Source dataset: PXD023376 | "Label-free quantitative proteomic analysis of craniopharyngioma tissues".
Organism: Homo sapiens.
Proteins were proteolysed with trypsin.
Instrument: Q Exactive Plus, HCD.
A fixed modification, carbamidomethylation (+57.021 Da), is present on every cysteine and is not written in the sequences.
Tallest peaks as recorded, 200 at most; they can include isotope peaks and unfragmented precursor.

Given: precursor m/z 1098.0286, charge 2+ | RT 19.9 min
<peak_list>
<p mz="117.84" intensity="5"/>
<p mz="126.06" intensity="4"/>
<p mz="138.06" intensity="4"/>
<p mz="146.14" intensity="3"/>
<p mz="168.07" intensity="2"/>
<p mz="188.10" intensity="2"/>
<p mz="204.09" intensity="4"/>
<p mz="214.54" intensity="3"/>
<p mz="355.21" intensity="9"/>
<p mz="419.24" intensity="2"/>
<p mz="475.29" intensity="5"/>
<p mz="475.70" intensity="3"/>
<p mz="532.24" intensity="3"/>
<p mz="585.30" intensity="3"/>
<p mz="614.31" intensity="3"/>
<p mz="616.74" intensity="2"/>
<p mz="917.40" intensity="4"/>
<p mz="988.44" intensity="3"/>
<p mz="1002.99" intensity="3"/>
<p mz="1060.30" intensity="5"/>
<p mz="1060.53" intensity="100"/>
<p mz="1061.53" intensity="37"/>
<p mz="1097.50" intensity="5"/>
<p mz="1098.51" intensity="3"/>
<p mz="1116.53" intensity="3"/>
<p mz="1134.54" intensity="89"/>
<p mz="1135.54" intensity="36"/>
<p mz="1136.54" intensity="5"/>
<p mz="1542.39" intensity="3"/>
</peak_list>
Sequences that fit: unassigned